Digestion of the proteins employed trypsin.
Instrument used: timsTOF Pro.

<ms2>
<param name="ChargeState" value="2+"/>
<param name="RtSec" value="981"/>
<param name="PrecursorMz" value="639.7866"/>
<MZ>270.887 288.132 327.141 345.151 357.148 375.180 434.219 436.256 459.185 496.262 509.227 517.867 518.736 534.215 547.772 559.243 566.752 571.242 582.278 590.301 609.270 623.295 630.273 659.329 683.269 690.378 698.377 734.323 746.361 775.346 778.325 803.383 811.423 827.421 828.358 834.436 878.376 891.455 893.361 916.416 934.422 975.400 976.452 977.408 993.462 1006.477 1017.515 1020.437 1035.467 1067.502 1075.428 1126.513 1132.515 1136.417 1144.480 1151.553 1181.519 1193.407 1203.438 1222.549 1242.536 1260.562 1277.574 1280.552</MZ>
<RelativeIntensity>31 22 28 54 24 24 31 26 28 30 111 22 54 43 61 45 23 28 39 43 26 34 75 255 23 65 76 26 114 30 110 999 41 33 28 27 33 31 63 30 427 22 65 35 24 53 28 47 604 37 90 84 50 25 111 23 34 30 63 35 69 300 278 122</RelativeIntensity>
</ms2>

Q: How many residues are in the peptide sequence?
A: Number of residues: 12.

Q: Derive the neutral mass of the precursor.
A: Mass (neutral) 1277.559 Da, computed as (m/z − 1.00728) × 2.

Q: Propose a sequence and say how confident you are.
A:
1. GWTMGSPQEASK (firm)

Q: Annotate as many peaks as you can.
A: 803.383 -> y8 | 1035.467 -> y10 | 934.422 -> y9 | 659.329 -> y6 | 746.361 -> y7 | 509.227 -> y10-H2O^2 | 345.151 -> b3 | 434.219 -> y4 | 916.416 -> y9-H2O | 327.141 -> b3-H2O | 288.132 -> internal WT

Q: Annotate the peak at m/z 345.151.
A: Peak m/z 345.151 -> b3: the first 3 residues (GWT), charge 1+.